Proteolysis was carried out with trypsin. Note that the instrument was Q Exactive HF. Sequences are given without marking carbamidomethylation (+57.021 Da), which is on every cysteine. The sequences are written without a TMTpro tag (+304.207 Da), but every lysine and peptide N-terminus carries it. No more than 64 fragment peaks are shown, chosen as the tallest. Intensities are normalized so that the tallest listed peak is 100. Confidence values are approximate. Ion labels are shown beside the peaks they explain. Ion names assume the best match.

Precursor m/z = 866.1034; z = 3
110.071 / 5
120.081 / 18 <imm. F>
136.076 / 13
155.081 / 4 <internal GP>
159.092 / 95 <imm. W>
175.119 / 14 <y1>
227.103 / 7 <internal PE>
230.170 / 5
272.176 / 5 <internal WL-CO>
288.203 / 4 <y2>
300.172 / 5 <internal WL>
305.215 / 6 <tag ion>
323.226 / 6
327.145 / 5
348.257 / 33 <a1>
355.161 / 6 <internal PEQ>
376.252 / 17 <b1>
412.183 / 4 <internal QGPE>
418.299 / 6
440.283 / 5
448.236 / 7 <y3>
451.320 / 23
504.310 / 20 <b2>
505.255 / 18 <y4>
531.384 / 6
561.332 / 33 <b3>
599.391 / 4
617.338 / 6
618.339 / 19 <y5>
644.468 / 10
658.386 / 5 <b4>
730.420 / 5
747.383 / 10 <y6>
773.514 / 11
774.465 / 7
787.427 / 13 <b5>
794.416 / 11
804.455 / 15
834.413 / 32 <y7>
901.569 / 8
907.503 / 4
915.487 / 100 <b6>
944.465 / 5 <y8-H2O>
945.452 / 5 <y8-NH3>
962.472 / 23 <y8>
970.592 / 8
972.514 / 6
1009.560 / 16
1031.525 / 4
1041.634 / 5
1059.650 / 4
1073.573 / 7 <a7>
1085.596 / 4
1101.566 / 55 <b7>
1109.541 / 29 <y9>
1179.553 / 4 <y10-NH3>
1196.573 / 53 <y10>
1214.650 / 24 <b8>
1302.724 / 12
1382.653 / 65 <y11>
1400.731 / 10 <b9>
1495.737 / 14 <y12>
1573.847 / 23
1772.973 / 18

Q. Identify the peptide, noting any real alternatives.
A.
  AQGPEQWLWSFQSELGCLR	high, 99%

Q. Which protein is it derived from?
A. Plexin-B1 (Plxnb1, D3ZDX5), residues 517 to 535; it is shared, with other genes numbering 1.

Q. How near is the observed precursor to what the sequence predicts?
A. We calculate m/z 866.1028, so the error is +0.7 ppm.

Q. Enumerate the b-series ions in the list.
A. b1, b2, b3, b4, b5, b6, b7, b8 and b9.

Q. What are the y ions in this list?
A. y1, y2, y3, y4, y5, y6, y7, y8, y9, y10, y11 and y12.